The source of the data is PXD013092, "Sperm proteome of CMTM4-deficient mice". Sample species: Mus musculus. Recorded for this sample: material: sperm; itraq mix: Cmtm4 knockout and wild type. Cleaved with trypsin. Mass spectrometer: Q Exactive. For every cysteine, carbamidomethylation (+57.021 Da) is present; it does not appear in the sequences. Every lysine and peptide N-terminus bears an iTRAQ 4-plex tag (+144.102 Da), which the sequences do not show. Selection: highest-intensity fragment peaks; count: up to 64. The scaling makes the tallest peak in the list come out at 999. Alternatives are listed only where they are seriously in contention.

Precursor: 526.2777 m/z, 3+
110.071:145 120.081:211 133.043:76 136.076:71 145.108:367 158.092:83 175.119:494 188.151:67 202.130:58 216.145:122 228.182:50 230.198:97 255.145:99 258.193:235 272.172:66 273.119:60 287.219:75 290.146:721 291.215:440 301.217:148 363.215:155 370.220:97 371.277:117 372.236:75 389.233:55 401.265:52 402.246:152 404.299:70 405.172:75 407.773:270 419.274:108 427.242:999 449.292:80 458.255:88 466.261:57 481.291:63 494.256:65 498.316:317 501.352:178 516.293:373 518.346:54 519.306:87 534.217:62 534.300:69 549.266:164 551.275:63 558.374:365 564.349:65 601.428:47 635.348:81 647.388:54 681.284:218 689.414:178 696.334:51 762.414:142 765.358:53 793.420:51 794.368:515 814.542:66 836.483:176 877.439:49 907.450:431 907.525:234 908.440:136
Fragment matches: 175.119 (y1 +R), 564.349 (y4 +IIY), 793.420 (y6 +ND), 372.236 (b2 +NI), 519.306 (b3 +F), 158.092 (y1-NH3), 110.071 (Imm-H), 120.081 (Imm-F), 136.076 (Imm-Y), 145.108 (whole tag)
Hits:
  NIFHQNDIIYR, probability 0.55
  APGSEDRATEQK, probability 0.15